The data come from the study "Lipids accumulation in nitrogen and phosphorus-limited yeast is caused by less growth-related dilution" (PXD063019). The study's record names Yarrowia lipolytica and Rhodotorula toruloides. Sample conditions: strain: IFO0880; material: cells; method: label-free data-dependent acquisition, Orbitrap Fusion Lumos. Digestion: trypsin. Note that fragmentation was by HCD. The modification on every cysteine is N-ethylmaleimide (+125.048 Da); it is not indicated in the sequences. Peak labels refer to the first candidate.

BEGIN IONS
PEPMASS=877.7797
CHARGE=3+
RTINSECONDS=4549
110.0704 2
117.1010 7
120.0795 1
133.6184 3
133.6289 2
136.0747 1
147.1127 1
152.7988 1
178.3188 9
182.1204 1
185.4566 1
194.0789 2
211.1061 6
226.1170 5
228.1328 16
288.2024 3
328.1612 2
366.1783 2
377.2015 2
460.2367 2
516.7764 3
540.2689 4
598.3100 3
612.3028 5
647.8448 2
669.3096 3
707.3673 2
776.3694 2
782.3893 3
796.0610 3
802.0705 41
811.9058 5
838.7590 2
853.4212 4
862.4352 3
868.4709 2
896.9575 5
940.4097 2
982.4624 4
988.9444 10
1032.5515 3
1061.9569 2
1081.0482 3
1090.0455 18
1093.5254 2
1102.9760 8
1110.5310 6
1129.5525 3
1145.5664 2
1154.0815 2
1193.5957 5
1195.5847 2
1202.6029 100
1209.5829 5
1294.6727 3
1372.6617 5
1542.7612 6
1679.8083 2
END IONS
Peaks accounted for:
110.0704	Imm-H
136.0747	Imm-Y
147.1127	y1
211.1061	b2-NH3
226.1170	internal QP
228.1328	b2
366.1783	internal DLH
377.2015	y3
540.2689	y4
669.3096	y5
707.3673	b7-NH3
782.3893	y6
802.0705	y21+++
853.4212	y7
896.9575	y15++
982.4624	y8
1081.0482	y19-H2O++
1090.0455	y19++
1110.5310	y9
1129.5525	b11-NH3
1145.5664	y20-NH3++
1154.0815	y20++
1193.5957	y21-H2O++
1202.6029	y21++
1209.5829	y10
1372.6617	y11
1542.7612	y13
1679.8083	y14
Leading candidate: VQPQGTIDLHGLYVQEAIEYTEK
P(correct): 99%
Close rivals: none close
Molecular formula: C118H183N29O39
Share of listed intensity explained: 73%
Bonds covered: 16 of 22
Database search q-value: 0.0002
Measured neutral mass: 2630.317 Da
Order not shown by the fragments: V1-Q2, G5-D8, G11-L12, T21-E22